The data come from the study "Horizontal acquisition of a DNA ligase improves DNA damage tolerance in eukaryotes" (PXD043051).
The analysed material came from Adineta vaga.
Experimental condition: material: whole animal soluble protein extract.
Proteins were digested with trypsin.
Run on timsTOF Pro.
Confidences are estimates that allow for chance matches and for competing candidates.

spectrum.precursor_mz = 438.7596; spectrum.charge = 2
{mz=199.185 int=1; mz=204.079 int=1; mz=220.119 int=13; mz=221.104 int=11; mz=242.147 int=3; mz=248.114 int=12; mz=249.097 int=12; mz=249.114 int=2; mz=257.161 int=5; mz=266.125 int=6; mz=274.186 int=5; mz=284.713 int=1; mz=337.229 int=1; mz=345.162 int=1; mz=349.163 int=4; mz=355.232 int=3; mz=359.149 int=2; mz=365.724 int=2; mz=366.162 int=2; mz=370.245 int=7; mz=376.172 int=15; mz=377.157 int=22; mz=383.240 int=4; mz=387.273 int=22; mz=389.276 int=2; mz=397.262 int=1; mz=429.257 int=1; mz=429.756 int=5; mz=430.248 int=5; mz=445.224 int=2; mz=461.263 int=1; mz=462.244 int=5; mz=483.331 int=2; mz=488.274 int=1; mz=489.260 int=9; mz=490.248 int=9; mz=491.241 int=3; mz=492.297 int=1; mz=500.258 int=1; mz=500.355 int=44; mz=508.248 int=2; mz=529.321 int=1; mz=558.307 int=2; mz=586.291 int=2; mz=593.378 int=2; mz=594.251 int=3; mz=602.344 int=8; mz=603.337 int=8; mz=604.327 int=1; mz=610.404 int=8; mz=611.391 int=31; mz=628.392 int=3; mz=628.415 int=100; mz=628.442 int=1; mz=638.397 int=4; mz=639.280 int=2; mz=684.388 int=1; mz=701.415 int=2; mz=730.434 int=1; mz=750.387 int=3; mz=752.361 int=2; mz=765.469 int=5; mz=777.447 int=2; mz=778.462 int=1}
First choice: (-17.03)-QHQIIVR - tentative; else (-17.03)-QHQLIVR - tentative
Mass alone cannot separate the I and L versions.
Fragment annotation (best match):
a2: 221.104
b2: 249.097
y2-NH3: 257.161
int HQ: 266.125
y2: 274.186
a3: 349.163
int QII: 355.232
b3-H2O: 359.149
y3-NH3: 370.245
b3: 377.157
y6++: 383.240
y3: 387.273
precursor-H2O++: 429.756
precursor-NH3++: 430.248
a4: 462.244
y4-NH3: 483.331
b4: 490.248
int HQII: 492.297
y4: 500.355
b5-NH3: 586.291
b5: 603.337
y5-NH3: 611.391
y5: 628.415
b6-H2O: 684.388
y6: 765.469